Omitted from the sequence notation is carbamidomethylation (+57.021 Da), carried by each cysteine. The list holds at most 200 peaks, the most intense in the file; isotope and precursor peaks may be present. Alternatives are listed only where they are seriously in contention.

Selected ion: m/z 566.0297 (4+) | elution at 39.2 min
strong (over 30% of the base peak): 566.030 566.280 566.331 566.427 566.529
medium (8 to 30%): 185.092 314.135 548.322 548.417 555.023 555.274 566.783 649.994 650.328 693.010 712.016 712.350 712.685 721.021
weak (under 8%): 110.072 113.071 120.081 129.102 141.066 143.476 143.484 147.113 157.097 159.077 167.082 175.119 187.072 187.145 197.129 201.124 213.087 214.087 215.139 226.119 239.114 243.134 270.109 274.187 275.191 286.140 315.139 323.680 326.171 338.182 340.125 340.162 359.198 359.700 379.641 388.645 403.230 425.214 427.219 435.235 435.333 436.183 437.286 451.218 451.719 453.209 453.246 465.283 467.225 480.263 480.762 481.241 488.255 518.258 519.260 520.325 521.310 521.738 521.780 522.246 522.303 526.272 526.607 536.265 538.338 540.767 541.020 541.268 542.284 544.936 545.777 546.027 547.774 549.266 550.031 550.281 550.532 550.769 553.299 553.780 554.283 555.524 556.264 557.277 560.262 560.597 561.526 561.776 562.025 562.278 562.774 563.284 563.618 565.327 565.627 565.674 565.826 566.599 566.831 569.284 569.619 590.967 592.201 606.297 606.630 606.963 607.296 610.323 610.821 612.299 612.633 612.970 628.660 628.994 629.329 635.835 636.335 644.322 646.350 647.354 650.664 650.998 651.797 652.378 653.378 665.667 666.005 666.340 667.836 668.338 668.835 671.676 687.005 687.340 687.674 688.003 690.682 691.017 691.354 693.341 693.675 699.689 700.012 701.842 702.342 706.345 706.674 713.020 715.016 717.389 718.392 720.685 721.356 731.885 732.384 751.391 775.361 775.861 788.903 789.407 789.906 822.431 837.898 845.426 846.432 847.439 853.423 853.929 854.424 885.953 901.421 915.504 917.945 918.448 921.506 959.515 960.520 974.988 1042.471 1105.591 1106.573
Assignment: (+26)-TGELEENKDIM(ox)LEAKDEVR, 0.80
Observed mass: 2260.090 Da
Peak labels: 175.12 y1, 274.19 y2, 403.23 y3, 518.26 y4, 646.35 y5, 323.68 y5^2+, 717.39 y6, 359.20 y6^2+, 846.43 y7, 959.52 y8, 480.26 y8^2+, 553.78 y9^2+, 610.32 y10^2+, 667.84 y11^2+, 731.89 y12^2+, 488.26 y12^3+, 788.90 y13^2+, 526.27 y13^3+, 853.42 y14^2+, 569.28 y14^3+, 917.95 y15^2+, 612.30 y15^3+, 649.99 y16^3+, 693.01 y17^3+, 712.02 y18^3+, 185.09 b2, 314.14 b3, 427.22 b4, 556.26 b5, 1042.47 b9, 521.74 b9^2+, 651.80 b11^2+, 521.78 y9-CH4SO^2+, 635.84 y11-CH4SO^2+, 885.95 y15-CH4SO^2+, 167.08 b2-H2O, 157.10 a2, 286.14 a3, 550.03 p-CH4SO^4+, 561.53 p-H2O^4+, 561.78 p-NH3^4+, 566.03 p^4+, 159.08 int GE-CO, 187.07 int GE, 215.14 int EL-CO, 243.13 int EL, 275.19 y2 iso1, 315.14 b3 iso1, 359.70 y6^2+ iso1, 480.76 y8^2+ iso1, 519.26 y4 iso1, 526.61 y13^3+ iso1, 550.28 p-CH4SO^4+ iso1, 550.53 p-CH4SO^4+ iso2, 554.28 y9^2+ iso1, 562.03 p-NH3^4+ iso1, 562.28 p-NH3^4+ iso2, 566.28 p^4+ iso1, 566.53 p^4+ iso2, 566.78 p^4+ iso3, 569.62 y14^3+ iso1, 610.82 y10^2+ iso1, 612.63 y15^3+ iso1, 612.97 y15^3+ iso2, 636.34 y11-CH4SO^2+ iso1, 647.35 y5 iso1, 650.33 y16^3+ iso1, 650.66 y16^3+ iso2, 651.00 y16^3+ iso3, 668.34 y11^2+ iso1, 668.84 y11^2+ iso2, 693.34 y17^3+ iso1, 693.68 y17^3+ iso2, 712.35 y18^3+ iso1, 712.69 y18^3+ iso2, 713.02 y18^3+ iso3, 718.39 y6 iso1, 732.38 y12^2+ iso1, 789.41 y13^2+ iso1, 789.91 y13^2+ iso2, 847.44 y7 iso1, 853.93 y14^2+ iso1, 854.42 y14^2+ iso2, 918.45 y15^2+ iso1, 960.52 y8 iso1

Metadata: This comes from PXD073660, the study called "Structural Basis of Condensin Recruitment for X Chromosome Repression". The sample material stems from Caenorhabditis elegans. The sample: treatment: BS3 cross-linking; dose: 0.5 mM BS3; extract: in-gel trypsin digest of cross-linked bands. Enzymatic digestion was performed using trypsin. Acquisition was done on Orbitrap Ascend.